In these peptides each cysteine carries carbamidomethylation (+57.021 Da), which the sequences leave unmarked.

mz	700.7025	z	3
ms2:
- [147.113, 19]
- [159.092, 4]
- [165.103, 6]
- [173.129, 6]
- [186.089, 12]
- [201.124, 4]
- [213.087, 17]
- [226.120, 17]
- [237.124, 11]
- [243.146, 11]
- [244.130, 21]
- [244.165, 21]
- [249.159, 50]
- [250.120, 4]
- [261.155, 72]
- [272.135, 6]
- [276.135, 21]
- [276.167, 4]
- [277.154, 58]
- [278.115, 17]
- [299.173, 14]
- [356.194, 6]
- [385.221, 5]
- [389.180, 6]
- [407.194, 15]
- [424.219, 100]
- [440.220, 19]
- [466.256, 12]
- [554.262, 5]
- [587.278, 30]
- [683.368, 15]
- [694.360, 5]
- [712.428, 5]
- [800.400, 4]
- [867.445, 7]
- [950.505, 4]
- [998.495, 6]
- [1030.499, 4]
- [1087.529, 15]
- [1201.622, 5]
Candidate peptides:
1. FQLLPDVSIGYWSDFKGK	90%
Formula: C101H146N22O27
Theoretical neutral mass: 2099.0728 Da
Share of listed intensity explained: 11%
Cleavages seen: 5 of 17
Species: Streptococcus mutans
Ion assignments:
* 147.113 = y(1)
* 159.092 = immonium W
* 276.135 = b(2)
* 867.445 = y(7)
* 1030.499 = y(8)
* 1087.529 = y(9)

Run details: Sample species: Streptococcus mutans serotype C. Experimental condition: material: cytoplasmic membrane; medium: Terleckyj defined medium; genotype: sfp deletion. Proteolysis was carried out with trypsin. Run on Q Exactive HF.